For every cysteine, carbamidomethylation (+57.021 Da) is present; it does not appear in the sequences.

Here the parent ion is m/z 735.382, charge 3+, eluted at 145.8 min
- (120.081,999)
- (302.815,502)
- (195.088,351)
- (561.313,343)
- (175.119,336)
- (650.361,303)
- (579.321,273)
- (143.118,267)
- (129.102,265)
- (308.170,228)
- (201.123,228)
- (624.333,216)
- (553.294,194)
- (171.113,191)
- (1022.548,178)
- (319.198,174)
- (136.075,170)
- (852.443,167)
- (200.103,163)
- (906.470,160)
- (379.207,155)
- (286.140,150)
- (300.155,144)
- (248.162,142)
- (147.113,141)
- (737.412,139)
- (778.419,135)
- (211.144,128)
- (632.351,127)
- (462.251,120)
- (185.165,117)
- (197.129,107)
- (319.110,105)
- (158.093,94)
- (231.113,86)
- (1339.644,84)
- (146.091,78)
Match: GHIATVAQQFEGLDLASFATK
Certainty: very high
Mods: none | Formula: C99H154N26O31 | Intensity explained: 77% | Bonds covered: 15 of 20 | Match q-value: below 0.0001 | From protein: DNA helicase (PMI2478, B4EWU5) | Measured neutral mass: 2203.124 Da
Ions assigned: [(147.113, "y1 +K"), (248.162, "y2 +T"), (319.198, "y3 +A"), (553.294, "y5 +SF"), (624.333, "y6 +A"), (737.412, "y7 +L"), (852.443, "y8 +D"), (1022.548, "y10 +GL"), (195.088, "b2 +GH"), (308.170, "b3 +I"), (379.207, "b4 +A"), (579.321, "b6 +TV"), (650.361, "b7 +A"), (778.419, "b8 +Q"), (906.470, "b9 +Q"), (129.102, "y1-H2O"), (462.251, "b5-H2O"), (561.313, "b6-H2O"), (632.351, "b7-H2O"), (143.118, "int. VA-CO"), (171.113, "int. VA"), (200.103, "int. AQ"), (201.123, "int. TV"), (286.140, "int. GLD"), (300.155, "int. EGL"), (120.081, "immonium F")]

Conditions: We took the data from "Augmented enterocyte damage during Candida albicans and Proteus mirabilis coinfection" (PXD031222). Organisms in this study: Candida albicans and Proteus mirabilis HI4320. Sample conditions: strain: HI4320; medium: KBM cell culture medium; treatment: none (unconditioned medium); time: 5 h. The protease used was trypsin. Analysis was carried out on Q Exactive HF.